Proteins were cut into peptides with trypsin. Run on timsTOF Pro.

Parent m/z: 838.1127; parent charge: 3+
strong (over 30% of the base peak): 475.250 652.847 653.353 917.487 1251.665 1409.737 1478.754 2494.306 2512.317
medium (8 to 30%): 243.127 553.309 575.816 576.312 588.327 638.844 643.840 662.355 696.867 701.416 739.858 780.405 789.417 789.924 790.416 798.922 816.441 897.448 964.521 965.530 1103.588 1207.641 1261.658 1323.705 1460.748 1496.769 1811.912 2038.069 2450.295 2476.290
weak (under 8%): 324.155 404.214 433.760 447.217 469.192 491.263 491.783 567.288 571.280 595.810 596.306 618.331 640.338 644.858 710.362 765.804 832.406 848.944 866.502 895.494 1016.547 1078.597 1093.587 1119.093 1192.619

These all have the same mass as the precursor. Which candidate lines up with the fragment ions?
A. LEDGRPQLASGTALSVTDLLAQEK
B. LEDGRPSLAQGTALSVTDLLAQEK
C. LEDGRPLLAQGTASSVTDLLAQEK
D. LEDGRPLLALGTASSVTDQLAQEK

LEDGRPLLAQGTASSVTDLLAQEK, listed as C.

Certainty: 0.99
Fragment annotation: 2512.317 = parent | 917.487 = y8 | 1251.665 = b12 | 475.250 = y4 | 1409.737 = b14 | 1478.754 = b15-H2O | 653.353 = b13-NH3(2+) | 652.847 = b13-H2O(2+) | 588.327 = y5 | 1496.769 = b15 | 1261.658 = y12 | 2038.069 = b20 | 816.441 = y7 | 965.530 = b9 | 1811.912 = b18 | 789.924 = b16-NH3(2+) | 1103.588 = y10 | 897.448 = b18-H2O(2+) | 701.416 = y6 | 789.417 = b16-H2O(2+) | 575.816 = b11(2+) | 696.867 = b14-NH3(2+) | 596.306 = y11(2+) iso1 | 404.214 = y3 | 571.280 = b5 | 1093.587 = b10 | 710.362 = y14(2+) | 848.944 = b17(2+) | 567.288 = b11-NH3(2+) | 1016.547 = y9 | 1119.093 = b22(2+) | 595.810 = y11(2+)